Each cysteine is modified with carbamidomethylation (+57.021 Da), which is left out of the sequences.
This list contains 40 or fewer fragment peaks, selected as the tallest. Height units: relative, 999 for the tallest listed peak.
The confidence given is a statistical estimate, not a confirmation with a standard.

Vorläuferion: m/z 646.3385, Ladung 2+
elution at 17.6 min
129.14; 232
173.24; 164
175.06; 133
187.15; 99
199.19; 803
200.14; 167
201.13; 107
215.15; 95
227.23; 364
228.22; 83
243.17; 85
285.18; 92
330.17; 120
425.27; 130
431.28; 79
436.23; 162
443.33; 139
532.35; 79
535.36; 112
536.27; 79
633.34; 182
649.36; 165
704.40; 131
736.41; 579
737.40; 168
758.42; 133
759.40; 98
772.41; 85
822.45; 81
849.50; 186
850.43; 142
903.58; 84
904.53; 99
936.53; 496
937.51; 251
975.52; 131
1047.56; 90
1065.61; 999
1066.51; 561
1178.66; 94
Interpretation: IIESLSNVCTR - 0.99
PTMs: only the fixed ones | Molecular formula: C53H94N16O19S | Share of listed intensity explained: 67% | Species: Nitrosopumilus maritimus | Neutral mass: 1290.662 Da | Order taken from the database: C9-T10
Fragment assignments:
y1	175.06
a2	199.19
b2	227.23
b4-H2O	425.27
y3	436.23
b4	443.33
y4	535.36
y5	649.36
y6	736.41
y6 13C	737.40
y7	849.50
y8	936.53
y8 13C	937.51
y9-H2O	1047.56
y9	1065.61
y9 13C	1066.51
y10	1178.66

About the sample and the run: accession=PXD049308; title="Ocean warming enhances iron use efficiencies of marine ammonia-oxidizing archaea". The sample originates from Nitrosopumilus maritimus SCM1. The sample: strain: SCM1; material: whole cells; medium: trace metal clean medium with 1 mM ammonia. Proteins were cut into peptides with trypsin. Instrument: Orbitrap Fusion. Fragment tolerance: 0.5 m/z.